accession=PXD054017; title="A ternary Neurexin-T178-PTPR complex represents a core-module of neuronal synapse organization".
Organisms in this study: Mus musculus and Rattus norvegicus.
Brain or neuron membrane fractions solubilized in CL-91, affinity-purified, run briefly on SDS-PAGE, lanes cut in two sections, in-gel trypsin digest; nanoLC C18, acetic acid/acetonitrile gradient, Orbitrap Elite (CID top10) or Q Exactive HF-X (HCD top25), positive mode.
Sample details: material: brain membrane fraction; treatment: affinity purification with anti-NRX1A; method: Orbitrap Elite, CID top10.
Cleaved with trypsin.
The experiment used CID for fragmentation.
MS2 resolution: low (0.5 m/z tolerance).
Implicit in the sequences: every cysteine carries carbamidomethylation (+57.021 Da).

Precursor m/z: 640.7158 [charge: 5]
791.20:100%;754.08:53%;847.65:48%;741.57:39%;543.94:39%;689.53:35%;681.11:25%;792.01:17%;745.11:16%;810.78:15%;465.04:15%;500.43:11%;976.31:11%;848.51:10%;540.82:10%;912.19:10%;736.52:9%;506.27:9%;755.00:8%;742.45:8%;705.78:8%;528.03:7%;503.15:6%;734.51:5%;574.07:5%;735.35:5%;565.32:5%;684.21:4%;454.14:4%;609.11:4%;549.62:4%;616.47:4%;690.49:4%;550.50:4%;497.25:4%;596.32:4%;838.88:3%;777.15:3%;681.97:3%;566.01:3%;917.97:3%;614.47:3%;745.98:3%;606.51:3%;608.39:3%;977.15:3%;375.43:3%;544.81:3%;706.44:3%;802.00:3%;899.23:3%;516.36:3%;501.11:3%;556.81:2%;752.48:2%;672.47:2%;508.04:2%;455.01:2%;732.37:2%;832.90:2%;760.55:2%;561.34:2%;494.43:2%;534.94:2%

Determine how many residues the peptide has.
The peptide has 27 residues.

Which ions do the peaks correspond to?
506.27 [y(4)], 465.04 [y(8) 2+], 500.43 [y(9) 2+ +A], 543.94 [y(10) 2+ +S], 689.53 [y(12) 2+ +QY], 754.08 [y(13) 2+ +E], 810.78 [y(14) 2+ +I], 540.82 [y(14) 3+], 741.57 [b(12) 2+], 791.20 [b(13) 2+ +V], 847.65 [b(14) 2+ +I], 912.19 [b(15) 2+ +E], 976.31 [b(16) 2+ +Q], 745.11 [y(13)-H2O 2+]

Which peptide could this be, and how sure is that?
FKESLRPYDVMDVIEQYSAGHLDMLSR
Probability correct: 99%
Competing matches: none close

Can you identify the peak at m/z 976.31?
The ion observed at m/z 976.31 is b(16) 2+. It represents the first 16 residues (FKESLRPYDVMDVIEQ), charge 2+.

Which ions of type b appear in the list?
b12, b13, b14, b15 and b16.

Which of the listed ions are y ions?
y4, y8, y9, y10, y12, y13 and y14.

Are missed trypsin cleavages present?
missed=1; after K2.